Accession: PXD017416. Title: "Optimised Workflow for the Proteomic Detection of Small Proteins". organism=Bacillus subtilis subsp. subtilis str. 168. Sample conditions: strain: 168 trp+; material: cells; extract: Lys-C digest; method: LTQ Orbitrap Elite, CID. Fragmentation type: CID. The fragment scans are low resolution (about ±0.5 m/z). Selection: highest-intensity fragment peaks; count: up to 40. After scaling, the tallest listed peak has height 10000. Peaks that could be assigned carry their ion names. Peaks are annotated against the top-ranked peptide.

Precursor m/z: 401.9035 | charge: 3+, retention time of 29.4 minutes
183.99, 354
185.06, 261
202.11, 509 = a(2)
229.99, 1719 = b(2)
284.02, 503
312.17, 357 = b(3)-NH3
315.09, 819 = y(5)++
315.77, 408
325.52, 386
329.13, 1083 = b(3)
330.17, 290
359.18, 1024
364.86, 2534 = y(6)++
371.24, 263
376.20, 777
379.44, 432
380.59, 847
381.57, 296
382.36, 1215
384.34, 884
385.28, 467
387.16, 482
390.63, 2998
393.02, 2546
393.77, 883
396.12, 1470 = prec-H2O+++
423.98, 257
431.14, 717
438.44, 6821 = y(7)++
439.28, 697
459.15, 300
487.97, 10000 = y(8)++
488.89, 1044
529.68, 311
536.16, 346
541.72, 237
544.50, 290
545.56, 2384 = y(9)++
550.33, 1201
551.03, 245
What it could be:
#1 NDVFVGRIRK, probability 0.99
Modifications: none
Formula: C53H90N18O14
Precursor mass error: +0.2 ppm
Matched intensity: 57%
Cleavages seen: 5 of 9
Order not shown by the fragments: G6-K10